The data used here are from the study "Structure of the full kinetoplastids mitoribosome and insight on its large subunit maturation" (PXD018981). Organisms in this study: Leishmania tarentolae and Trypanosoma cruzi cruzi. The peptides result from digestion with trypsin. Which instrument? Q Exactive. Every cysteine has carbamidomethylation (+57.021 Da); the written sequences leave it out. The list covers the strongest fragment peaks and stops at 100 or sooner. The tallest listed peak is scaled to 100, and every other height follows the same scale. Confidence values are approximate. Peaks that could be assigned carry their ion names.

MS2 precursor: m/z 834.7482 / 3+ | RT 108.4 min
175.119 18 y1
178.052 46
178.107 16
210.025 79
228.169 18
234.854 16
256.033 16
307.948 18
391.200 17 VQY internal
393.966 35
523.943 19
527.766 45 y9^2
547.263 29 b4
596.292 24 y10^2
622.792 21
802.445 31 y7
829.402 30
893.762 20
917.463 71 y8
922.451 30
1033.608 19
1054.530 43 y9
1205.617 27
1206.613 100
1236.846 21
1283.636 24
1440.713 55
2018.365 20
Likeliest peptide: RQFDVQYNIFHHDAVETLNR (0.90)
PTMs: none
Chemical formula: C111H164N34O33
Precursor mass error: +1.1 ppm
Stretches of unproven order: R1-D4, V5-F10, A14-N19